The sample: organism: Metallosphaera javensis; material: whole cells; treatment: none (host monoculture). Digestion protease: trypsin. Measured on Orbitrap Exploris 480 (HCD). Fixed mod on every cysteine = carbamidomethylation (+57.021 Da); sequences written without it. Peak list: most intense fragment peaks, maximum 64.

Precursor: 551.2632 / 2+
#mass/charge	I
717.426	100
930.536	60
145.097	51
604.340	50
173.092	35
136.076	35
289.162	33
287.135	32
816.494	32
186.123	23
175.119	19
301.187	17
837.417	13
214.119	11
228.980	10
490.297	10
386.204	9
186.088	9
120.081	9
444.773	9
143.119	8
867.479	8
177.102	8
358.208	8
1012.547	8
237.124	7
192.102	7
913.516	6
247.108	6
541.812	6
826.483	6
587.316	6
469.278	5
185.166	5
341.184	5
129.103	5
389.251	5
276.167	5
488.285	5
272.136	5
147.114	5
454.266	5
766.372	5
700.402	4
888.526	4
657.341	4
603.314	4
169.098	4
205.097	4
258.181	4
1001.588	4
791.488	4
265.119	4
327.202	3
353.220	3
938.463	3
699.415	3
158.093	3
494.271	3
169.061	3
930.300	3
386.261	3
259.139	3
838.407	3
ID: YTAYDALER
Assignment confidence: 0.99
PTMs: none | Molecular formula: C49H72N12O17 | Calculated mass: 1100.5138 Da | Error: -1.8 ppm | Matched intensity: 17% | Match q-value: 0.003 | Order taken from the database: A6-E8
Interpreted peaks: 136.076 immonium Y, 158.093 y1-NH3, 175.119 y1, 237.124 a2, 247.108 b2-H2O, 265.119 b2, 287.135 y2-NH3, 488.285 y4, 603.314 y5, 766.372 y6, 837.417 y7, 938.463 y8